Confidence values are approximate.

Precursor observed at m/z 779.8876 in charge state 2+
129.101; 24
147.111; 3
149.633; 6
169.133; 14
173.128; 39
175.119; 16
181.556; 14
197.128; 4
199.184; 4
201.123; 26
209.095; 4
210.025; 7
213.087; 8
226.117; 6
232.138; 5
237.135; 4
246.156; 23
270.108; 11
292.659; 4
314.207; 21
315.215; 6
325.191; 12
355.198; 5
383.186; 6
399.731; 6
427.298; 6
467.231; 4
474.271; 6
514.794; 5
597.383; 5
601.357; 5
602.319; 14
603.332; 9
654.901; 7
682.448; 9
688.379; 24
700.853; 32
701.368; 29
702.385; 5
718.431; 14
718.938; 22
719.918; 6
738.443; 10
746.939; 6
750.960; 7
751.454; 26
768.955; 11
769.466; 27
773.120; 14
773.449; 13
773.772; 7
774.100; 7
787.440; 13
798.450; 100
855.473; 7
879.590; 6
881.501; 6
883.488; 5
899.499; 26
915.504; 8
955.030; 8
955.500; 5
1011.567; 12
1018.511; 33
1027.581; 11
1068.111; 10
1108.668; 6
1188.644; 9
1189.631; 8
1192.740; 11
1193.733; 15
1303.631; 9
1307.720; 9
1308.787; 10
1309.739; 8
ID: ASPDGLCQVSLQQGR
ID confidence: 0.90
Alternatives: none
Molecular formula: C63H107N21O23S
Monoisotopic mass: 1557.7569 Da
Bonds covered: 8 of 14
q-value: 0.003
Source protein: Laminin subunit alpha-5 (LAMA5, O15230)
Organism: Homo sapiens
Order not shown by the fragments: A1-S2, D4-L6, S10-Q13
Identified fragments:
- 175.119: y1
- 232.138: y2
- 688.379: y6
- 700.853: y13²⁺
- 787.440: y7
- 915.504: y8
- 1018.511: y9
- 1303.631: y12

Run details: The sample material stems from Homo sapiens. The protease used was trypsin. The fragmentation method was HCD, and the measurements were made on Orbitrap Eclipse.